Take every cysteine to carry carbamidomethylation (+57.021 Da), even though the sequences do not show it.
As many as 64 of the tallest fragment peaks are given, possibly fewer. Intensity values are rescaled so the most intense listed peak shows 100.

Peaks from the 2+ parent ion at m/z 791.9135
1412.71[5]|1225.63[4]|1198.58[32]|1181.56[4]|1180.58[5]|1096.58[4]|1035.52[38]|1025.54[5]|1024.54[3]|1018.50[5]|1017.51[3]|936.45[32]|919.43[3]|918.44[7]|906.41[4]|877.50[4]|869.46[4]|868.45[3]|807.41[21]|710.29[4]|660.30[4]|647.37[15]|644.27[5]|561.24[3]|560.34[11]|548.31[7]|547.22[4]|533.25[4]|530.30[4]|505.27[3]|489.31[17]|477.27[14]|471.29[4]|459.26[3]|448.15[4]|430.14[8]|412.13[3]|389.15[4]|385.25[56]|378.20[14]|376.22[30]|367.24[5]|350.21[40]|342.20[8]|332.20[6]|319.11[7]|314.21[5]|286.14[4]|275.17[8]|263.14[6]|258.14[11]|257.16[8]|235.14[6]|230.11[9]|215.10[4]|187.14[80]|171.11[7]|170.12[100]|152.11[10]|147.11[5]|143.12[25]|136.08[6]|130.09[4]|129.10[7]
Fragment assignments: 129.10 [y1-H2O] | 130.09 [y1-NH3] | 136.08 [imm(Y)] | 143.12 [a2] | 147.11 [y1] | 171.11 [b2] | 230.11 [int(TQ)] | 235.14 [int(YV-CO)] | 257.16 [y2-H2O] | 258.14 [y2-NH3] | 263.14 [int(YV)] | 275.17 [y2] | 314.21 [int(VK[hydroxyisobutyryl])] | 319.11 [int(CSA)] | 350.21 [int(K[hydroxyisobutyryl]Y-CO)] | 367.24 [b3-H2O] | 376.22 [y3] | 378.20 [int(K[hydroxyisobutyryl]Y)] | 385.25 [b3] | 448.15 [int(ECSA)] | 471.29 [y4-H2O] | 477.27 [int(VK[hydroxyisobutyryl]Y)] | 489.31 [y4] | 530.30 [b4-H2O] | 548.31 [b4] | 560.34 [y5] | 647.37 [b5] | 807.41 [y7] | 918.44 [b7-H2O] | 919.43 [b7-NH3] | 936.45 [b7] | 1017.51 [y9-H2O] | 1018.50 [y9-NH3] | 1035.52 [y9] | 1180.58 [y10-H2O] | 1181.56 [y10-NH3] | 1198.58 [y10] | 1412.71 [y11]
Candidate sequences:
#1 AVK[hydroxyisobutyryl]YVECSALTQK [0.90]
Modifications: hydroxyisobutyrylation on K3
Formula: C69H115N17O23S
Calculated mass: 1581.8072 Da
Precursor mass error: +3.3 ppm
Matched intensity: 63%
Cleavages seen: 11 of 12
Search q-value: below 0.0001
From protein: Cell division control protein 42 homolog (Cdc42, P60766)
Observed mass: 1581.812 Da

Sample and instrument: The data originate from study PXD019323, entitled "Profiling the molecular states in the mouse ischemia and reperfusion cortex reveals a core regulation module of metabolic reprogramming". Taxon: Mus musculus. The study examines how lactate accumulating during the ischemia stage of ischemic stroke affects brain injury through protein lysine lactylation. Label-free proteome and lactylproteome profiling compared mouse ischemic cortex from sham mice, mice after 6 h ischemia, and mice after 1.5 h ischemia plus 24 h reperfusion, with three replicates per group. Enzyme: trypsin. Tandem mass spectra were obtained on Q Exactive Plus by means of HCD fragmentation.